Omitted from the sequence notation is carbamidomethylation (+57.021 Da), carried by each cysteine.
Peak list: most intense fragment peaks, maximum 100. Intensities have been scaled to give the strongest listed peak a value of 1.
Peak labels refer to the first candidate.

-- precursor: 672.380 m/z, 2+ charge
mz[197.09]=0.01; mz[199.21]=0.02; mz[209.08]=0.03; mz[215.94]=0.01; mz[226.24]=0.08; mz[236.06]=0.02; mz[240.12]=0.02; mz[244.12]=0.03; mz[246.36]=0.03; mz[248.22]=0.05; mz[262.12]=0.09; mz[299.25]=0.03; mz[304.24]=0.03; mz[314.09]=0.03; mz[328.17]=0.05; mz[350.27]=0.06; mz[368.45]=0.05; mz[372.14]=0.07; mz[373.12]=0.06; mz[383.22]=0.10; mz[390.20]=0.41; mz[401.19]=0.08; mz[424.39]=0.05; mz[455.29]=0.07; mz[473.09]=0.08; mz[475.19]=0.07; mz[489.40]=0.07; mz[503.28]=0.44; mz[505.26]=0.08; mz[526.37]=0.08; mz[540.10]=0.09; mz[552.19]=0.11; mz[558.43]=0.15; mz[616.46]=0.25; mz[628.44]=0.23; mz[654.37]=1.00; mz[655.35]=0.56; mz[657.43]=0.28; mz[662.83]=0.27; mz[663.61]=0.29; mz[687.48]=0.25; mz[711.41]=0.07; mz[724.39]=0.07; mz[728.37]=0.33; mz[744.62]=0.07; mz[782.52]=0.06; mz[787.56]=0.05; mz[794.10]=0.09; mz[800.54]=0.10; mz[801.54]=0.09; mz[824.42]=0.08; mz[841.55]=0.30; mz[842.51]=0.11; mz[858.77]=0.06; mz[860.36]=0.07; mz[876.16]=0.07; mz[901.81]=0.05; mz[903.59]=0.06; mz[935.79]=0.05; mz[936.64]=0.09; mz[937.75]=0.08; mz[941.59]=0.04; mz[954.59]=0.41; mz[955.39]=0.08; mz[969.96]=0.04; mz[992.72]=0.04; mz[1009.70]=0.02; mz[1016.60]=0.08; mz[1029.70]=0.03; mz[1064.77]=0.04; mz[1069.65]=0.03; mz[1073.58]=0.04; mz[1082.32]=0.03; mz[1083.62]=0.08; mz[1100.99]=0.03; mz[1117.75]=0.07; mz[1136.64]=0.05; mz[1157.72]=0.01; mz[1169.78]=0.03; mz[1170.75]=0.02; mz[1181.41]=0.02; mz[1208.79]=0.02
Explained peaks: 262.12 y2; 390.20 y3; 503.28 y4; 616.46 y5; 687.48 y6; 800.54 y7; 1016.60 y9; 1117.75 y10; 328.17 b3; 657.43 b6; 728.37 b7; 841.55 b8; 954.59 b9; 1169.78 b11; 244.12 y2-H2O; 372.14 y3-H2O; 782.52 y7-H2O; 209.08 b2-H2O; 526.37 b5-H2O; 936.64 b9-H2O; 199.21 a2; 663.61 precursor-H2O^2; 842.51 b8 isotope; 1170.75 b11 isotope
Peptide: (+42.01)-ALTSEIALLQSR - probable, 90%
Monoisotopic mass: 1342.7456 Da
Share of listed intensity explained: 44%
Organism: Homo sapiens
Neutral mass: 1342.745 Da
Order taken from the database: A1-L2, S4-E5

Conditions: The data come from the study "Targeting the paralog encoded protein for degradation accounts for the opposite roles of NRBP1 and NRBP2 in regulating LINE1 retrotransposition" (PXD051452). Sample organism: Homo sapiens. Experimental condition: strain: MCF-7; material: cells; extract: immunoprecipitate, in-gel trypsin digest. Proteolysis: trypsin. Fragment tolerance: 0.5 m/z.